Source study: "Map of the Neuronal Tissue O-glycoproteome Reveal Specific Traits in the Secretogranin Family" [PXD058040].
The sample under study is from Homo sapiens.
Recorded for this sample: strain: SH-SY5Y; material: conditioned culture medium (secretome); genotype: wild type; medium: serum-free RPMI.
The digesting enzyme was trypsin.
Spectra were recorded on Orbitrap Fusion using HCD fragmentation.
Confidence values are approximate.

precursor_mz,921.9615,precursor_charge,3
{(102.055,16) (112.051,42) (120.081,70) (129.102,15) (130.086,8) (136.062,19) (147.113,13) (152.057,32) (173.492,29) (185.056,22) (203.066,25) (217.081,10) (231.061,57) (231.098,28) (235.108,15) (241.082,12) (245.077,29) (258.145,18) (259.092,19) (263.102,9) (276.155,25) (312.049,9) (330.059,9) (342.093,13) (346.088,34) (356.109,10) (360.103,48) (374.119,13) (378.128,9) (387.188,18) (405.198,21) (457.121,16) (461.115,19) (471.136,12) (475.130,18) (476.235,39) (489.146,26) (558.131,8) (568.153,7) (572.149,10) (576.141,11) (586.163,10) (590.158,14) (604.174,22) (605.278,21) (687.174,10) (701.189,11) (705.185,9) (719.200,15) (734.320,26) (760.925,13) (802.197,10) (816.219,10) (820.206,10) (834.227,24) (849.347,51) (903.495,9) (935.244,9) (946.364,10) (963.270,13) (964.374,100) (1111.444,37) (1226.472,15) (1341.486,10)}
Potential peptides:
1. DDEEDDDEDDDDDDFDDEEAEEK (firm)
Chemical formula: C105H142N24O64 | Mass error: +1.2 ppm | Matched intensity: 77% | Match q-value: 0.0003 | Protein: Nucleophosmin (NPM1, P06748) | Position in protein: 167-189 | Organism: Homo sapiens | Cleavage: one end was not made by the enzyme
Assigned peaks: y1 at 147.113, y2 at 276.155, y3 at 405.198, y4 at 476.235, y5 at 605.278, y6 at 734.320, y7 at 849.347, y8 at 964.374, y9 at 1111.444, y10 at 1226.472, y11 at 1341.486, b2 at 231.061, b3 at 360.103, b4 at 489.146, b5 at 604.174, b6 at 719.200, b7 at 834.227, b8 at 963.270, y1-18 at 129.102, y1-17 at 130.086, y2-18 at 258.145, y3-18 at 387.188, y8-18 at 946.364, b3-18 at 342.093, b4-18 at 471.136, b5-18 at 586.163, b6-18 at 701.189, b7-18 at 816.219, a2 at 203.066, int DE-28 at 217.081, int EE-28 at 231.098, int DF-28 at 235.108, int EE-18 at 241.082, int DE at 245.077, int EE at 259.092, int DF at 263.102, int DDD at 346.088, int DEE-18 at 356.109, int DEE at 374.119, int DDF at 378.128, int DDDD at 461.115, int EDDD at 475.130, imm(E) at 102.055, imm(F) at 120.081